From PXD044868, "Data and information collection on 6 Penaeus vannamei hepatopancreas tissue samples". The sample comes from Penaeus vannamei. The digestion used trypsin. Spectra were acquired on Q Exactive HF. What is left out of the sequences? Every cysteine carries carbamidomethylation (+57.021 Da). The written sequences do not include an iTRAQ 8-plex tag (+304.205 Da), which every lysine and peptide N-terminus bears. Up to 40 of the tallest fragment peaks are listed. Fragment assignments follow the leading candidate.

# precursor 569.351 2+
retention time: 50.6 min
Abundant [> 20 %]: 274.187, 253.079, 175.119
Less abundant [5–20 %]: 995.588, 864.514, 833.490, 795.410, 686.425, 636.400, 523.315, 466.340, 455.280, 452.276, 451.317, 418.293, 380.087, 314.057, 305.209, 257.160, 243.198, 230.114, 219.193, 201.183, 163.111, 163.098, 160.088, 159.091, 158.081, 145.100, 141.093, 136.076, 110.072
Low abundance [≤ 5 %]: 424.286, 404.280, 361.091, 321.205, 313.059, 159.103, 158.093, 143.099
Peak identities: y1 = 175.119; y2 = 274.187; y6 = 686.425; b1 = 452.276; b2 = 523.315; b3 = 636.400; b5 = 864.514; y1-NH3 = 158.093; y2-NH3 = 257.160; a1 = 424.286
Best hit: FAILDVR - 98%
PTMs: only the fixed ones; Share of listed intensity explained: 43%; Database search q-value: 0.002; Neutral mass: 1136.687 Da